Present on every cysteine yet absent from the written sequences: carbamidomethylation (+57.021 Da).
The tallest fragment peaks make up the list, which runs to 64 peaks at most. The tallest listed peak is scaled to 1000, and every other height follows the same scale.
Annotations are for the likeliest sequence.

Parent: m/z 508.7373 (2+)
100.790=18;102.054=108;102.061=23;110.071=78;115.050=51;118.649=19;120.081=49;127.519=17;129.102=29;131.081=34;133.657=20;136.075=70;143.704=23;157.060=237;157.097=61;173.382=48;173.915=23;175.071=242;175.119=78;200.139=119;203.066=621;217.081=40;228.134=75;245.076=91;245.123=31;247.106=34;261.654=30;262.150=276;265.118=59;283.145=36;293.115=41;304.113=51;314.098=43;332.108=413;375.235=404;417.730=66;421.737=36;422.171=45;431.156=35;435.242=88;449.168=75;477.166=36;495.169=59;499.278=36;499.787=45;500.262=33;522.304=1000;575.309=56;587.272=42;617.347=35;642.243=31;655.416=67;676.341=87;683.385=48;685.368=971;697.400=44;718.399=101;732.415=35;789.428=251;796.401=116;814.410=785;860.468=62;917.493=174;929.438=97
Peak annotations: {"y1": 175.119, "y2": 262.150, "y3": 375.235, "y4": 522.304, "y4 2+": 261.654, "y5": 685.368, "y6": 814.410, "y7": 929.438, "b2": 203.066, "b3": 332.108, "b4": 495.169, "b5": 642.243, "y2-NH3": 245.123, "y6-H2O": 796.401, "b3-H2O": 314.098, "b4-H2O": 477.166, "a2": 175.071, "a3": 304.113, "internal DE-CO": 217.081, "internal DE": 245.076, "internal EY-CO": 265.118, "internal EY": 293.115, "imm E": 102.054, "imm F": 120.081, "imm Y": 136.075}
Best hit: SDEYFISR [0.99]
Mods: none | Formula: C45H65N11O16 | Monoisotopic mass: 1015.4611 Da | Mass error: -1.0 ppm | Share of listed intensity explained: 70% | Backbone bonds with an ion: 7 of 7 | Protein match: Citrate synthase (aarA, A0A0D8FWD8) | Cleavage: one end was not made by the enzyme | Order not shown by the fragments: none

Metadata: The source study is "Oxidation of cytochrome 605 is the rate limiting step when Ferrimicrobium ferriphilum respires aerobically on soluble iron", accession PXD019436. Sample organism: Ferrimicrobium acidiphilum DSM 19497. The sample: strain: DSM 19497; material: cells. Digestion protease: trypsin. For these measurements the instrument was Orbitrap Fusion and fragmentation was done by HCD.